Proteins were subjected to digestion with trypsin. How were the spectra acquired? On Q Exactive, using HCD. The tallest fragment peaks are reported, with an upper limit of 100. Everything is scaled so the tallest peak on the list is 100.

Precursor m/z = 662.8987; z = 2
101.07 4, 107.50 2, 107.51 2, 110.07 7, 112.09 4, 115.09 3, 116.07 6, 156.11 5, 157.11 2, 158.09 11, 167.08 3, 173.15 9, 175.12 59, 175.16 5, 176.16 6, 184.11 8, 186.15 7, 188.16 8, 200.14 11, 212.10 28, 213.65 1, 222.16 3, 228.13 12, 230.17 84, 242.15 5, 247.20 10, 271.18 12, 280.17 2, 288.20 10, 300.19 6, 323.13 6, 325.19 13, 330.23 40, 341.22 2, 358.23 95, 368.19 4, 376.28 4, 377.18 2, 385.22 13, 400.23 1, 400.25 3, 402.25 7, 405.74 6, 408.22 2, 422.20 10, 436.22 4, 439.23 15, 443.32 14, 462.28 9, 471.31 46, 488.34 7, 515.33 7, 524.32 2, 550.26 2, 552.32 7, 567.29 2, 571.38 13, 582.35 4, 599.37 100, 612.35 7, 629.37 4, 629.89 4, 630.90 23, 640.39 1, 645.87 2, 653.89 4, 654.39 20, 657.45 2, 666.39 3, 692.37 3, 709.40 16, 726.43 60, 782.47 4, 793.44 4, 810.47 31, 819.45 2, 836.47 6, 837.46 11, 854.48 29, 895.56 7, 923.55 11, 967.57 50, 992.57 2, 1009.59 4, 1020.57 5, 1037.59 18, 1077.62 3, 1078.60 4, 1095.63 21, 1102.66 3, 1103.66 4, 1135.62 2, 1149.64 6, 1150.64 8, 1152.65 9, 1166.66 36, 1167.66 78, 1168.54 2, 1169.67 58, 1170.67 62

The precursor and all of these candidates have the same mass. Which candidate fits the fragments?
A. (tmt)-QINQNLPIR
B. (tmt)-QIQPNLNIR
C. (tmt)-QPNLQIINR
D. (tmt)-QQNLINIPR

Option: B; peptide: (tmt)-QIQPNLNIR.

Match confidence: 99%
Fragment assignments: 175.12 is y1 | 288.20 is y2 | 402.25 is y3 | 515.33 is y4 | 629.37 is y5 | 726.43 is y6 | 854.48 is y7 | 967.57 is y8 | 358.23 is b1 | 471.31 is b2 | 599.37 is b3 | 810.47 is b5 | 923.55 is b6 | 1037.59 is b7 | 157.11 is y1-H2O | 158.09 is y1-NH3 | 271.18 is y2-NH3 | 385.22 is y3-NH3 | 612.35 is y5-NH3 | 709.40 is y6-NH3 | 837.46 is y7-NH3 | 582.35 is b3-NH3 | 793.44 is b5-NH3 | 1020.57 is b7-NH3 | 330.23 is a1 | 443.32 is a2 | 571.38 is a3 | 782.47 is a5 | 895.56 is a6 | 1009.59 is a7 | 653.89 is precursor-H2O^2+ | 654.39 is precursor-NH3^2+ | 184.11 is int PN-CO | 200.14 is int NL-CO | 212.10 is int PN | 228.13 is int NL | 242.15 is int IQ | 325.19 is int PNL | 341.22 is int LNI | 439.23 is int PNLN | 552.32 is int PNLNI | 101.07 is imm(Q) | 112.09 is imm(R-NH3) | 230.17 is tag ion